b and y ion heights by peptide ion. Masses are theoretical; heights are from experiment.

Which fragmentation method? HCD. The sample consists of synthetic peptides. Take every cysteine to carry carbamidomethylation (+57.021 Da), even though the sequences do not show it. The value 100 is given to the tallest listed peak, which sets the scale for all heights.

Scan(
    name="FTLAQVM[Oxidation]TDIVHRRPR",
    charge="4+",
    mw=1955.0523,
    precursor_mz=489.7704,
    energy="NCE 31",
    peakList=[(175.119,30,"y1+"),(249.123,46,"b2+"),(272.172,8,"y2+"),(362.207,7,"b3+"),(432.903,8,"y10+++"),(433.245,9,"b4+"),(465.926,13,"y11+++"),(467.296,54,"y7++"),(508.612,22,"y12+++"),(524.810,20,"y8++"),(532.291,39,"y13+++"),(561.303,14,"b5+"),(569.986,40,"y14+++"),(575.334,73,"y9++"),(603.669,11,"y15+++"),(648.851,86,"y10++"),(660.372,13,"b6+"),(698.385,100,"y11++"),(762.415,52,"y12++"),(797.933,77,"y13++"),(807.407,19,"b7+")]
)

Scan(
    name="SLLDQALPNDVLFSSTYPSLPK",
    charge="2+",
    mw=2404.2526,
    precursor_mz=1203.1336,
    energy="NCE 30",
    peakList=[(147.113,2,"y1+"),(201.123,9,"b2+"),(244.166,17,"y2+"),(314.207,7,"b3+"),(357.250,3,"y3+"),(429.234,8,"b4+"),(541.334,38,"y5+"),(557.293,6,"b5+"),(628.330,39,"b6+"),(704.398,7,"y6+"),(741.414,13,"b7+"),(805.445,5,"y7+"),(832.930,4,"y15++"),(889.472,3,"y16++"),(892.477,7,"y8+"),(979.509,12,"y9+"),(1126.578,12,"y10+"),(1239.662,11,"y11+"),(1338.730,6,"y12+"),(1453.757,4,"y13+"),(1664.853,100,"y15+"),(1777.937,9,"y16+"),(1848.974,3,"y17+")]
)

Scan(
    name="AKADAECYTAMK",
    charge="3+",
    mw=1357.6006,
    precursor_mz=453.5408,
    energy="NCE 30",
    peakList=[(147.113,52,"y1+"),(200.139,17,"b2+"),(271.176,6,"b3+"),(278.153,48,"y2+"),(293.645,10,"b6++"),(307.154,2,"y5++"),(349.190,50,"y3+"),(386.203,26,"b4+"),(450.238,100,"y4+"),(457.241,41,"b5+"),(586.283,35,"b6+"),(613.301,91,"y5+"),(773.332,52,"y6+")]
)

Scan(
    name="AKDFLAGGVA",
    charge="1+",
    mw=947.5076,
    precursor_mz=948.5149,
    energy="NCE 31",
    peakList=[(200.139,18,"b2+"),(315.166,42,"b3+"),(462.235,49,"b4+"),(575.319,77,"b5+"),(646.356,69,"b6+"),(703.377,22,"b7+"),(760.399,62,"b8+"),(859.467,100,"b9+")]
)

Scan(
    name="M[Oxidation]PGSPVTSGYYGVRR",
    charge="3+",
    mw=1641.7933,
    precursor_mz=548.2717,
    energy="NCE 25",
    peakList=[(175.119,7,"y1+"),(245.095,16,"b2+"),(302.117,3,"b3+"),(389.149,11,"b4+"),(435.733,4,"y7++"),(479.249,5,"y8++"),(487.310,2,"y4+"),(529.773,21,"y9++"),(579.307,16,"y10++"),(627.833,100,"y11++"),(671.349,24,"y12++"),(699.860,78,"y13++"),(748.386,62,"y14++")]
)

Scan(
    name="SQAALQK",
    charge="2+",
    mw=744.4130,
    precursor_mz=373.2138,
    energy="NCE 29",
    peakList=[(147.113,19,"y1+"),(216.098,53,"b2+"),(275.171,23,"y2+"),(287.135,10,"b3+"),(358.172,4,"b4+"),(388.255,18,"y3+"),(459.293,26,"y4+"),(530.330,100,"y5+")]
)

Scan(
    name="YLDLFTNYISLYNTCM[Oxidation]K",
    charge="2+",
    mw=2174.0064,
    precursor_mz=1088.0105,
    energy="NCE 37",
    peakList=[(147.113,3,"y1+"),(277.155,40,"b2+"),(294.148,14,"y2+"),(392.182,100,"b3+"),(454.179,14,"y3+"),(505.266,3,"b4+"),(555.227,16,"y4+"),(669.269,12,"y5+"),(832.333,10,"y6+"),(867.425,1,"b7+"),(945.417,3,"y7+"),(1030.488,1,"b8+"),(1032.449,8,"y8+"),(1145.533,3,"y9+"),(1308.596,1,"y10+"),(1422.639,1,"y11+"),(1523.687,1,"y12+")]
)

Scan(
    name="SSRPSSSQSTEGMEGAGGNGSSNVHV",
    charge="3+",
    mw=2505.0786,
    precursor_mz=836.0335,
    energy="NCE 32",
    peakList=[(255.145,97,"y2+"),(331.172,28,"b3+"),(407.196,41,"y8++"),(515.257,17,"b5+"),(555.289,18,"y5+"),(689.321,24,"b7+"),(699.342,35,"y7+"),(813.385,18,"y8+"),(817.380,100,"b8+"),(870.406,32,"y9+"),(927.428,77,"y10+"),(998.465,31,"y11+"),(1005.460,16,"b10+"),(1055.486,50,"y12+"),(1134.502,23,"b11+"),(1166.515,15,"y24++"),(1184.529,16,"y13+"),(1191.524,26,"b12+"),(1372.591,20,"y15+")]
)

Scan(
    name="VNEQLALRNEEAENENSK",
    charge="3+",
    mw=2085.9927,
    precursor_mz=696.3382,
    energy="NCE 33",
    peakList=[(147.113,25,"y1+"),(214.119,62,"b2+"),(234.145,31,"y2+"),(343.161,34,"b3+"),(348.188,31,"y3+"),(477.230,14,"y4+"),(584.304,8,"b5+"),(584.309,8,"b10++"),(591.273,23,"y5+"),(660.295,26,"y11++"),(716.837,32,"y12++"),(720.316,19,"y6+"),(752.355,100,"y13++"),(791.353,36,"y7+"),(808.897,84,"y14++"),(872.927,68,"y15++"),(920.396,17,"y8+"),(937.448,92,"y16++"),(994.469,56,"y17++"),(1163.481,6,"y10+")]
)

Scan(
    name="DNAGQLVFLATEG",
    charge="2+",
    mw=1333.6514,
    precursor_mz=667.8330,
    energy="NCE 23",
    peakList=[(205.082,35,"y2+"),(230.077,42,"b2+"),(301.114,30,"b3+"),(306.130,82,"y3+"),(377.167,51,"y4+"),(486.194,24,"b5+"),(490.251,32,"y5+"),(599.278,52,"b6+"),(637.319,100,"y6+"),(698.347,71,"b7+"),(845.415,23,"b8+"),(958.499,37,"b9+"),(1029.536,33,"b10+"),(1130.584,20,"b11+")]
)

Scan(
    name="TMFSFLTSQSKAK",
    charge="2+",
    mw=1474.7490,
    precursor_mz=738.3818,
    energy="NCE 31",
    peakList=[(147.113,9,"y1+"),(218.150,13,"y2+"),(233.095,100,"b2+"),(346.245,7,"y3+"),(380.164,22,"b3+"),(431.753,2,"y8++"),(433.277,17,"y4+"),(467.196,12,"b4+"),(505.287,11,"y9++"),(548.803,19,"y10++"),(561.336,10,"y5+"),(614.264,5,"b5+"),(622.338,68,"y11++"),(648.367,38,"y6+"),(665.329,2,"b12++"),(687.858,12,"y12++"),(727.348,4,"b6+"),(749.415,89,"y7+"),(828.396,2,"b7+"),(862.499,72,"y8+"),(1009.568,47,"y9+"),(1096.600,76,"y10+"),(1243.668,66,"y11+"),(1329.651,3,"b12+")]
)